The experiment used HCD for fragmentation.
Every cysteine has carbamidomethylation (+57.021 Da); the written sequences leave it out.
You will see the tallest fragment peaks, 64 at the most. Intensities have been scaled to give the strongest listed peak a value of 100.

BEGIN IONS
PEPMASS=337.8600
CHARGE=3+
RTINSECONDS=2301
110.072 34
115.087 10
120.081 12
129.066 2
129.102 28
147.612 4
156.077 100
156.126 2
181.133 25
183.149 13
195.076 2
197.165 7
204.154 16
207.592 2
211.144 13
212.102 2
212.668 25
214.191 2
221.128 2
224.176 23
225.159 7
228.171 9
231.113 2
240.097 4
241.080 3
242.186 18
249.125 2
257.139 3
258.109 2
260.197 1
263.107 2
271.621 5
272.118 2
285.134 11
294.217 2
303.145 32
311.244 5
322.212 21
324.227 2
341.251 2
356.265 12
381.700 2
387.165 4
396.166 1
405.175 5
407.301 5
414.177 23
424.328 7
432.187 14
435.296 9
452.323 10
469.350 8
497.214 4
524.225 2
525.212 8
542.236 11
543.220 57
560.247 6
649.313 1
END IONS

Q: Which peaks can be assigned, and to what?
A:
156.08: y_1 +H
303.15: y_2 +F
432.19: y_3 +E
560.25: y_4 +Q
242.19: b_2 +KL
452.32: b_4 +PI
285.13: y_2-H2O
414.18: y_3-H2O
207.59: y_3-H2O(2+)
542.24: y_4-H2O
543.22: y_4-NH3
271.62: y_4-H2O(2+)
224.18: b_2-H2O
225.16: b_2-NH3
322.21: b_3-NH3
435.30: b_4-NH3
214.19: a_2
311.24: a_3
424.33: a_4
183.15: internal-LP-CO
211.14: internal-LP
240.10: internal-QE-H2O
258.11: internal-QE
324.23: internal-LPI
387.17: internal-QEF-H2O
405.18: internal-QEF
110.07: immonium H
120.08: immonium F

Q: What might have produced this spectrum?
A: KLPIQEFH
Certainty: high, 99%

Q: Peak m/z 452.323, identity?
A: The ion at m/z 452.323 is b_4, corresponding to the first 4 residues (KLPI), charge 1+.

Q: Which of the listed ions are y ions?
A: y1, y2, y3 and y4.

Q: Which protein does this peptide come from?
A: Flap endonuclease 1 (FEN1, P39748), residues 201 to 208.

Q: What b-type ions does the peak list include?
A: b2 and b4.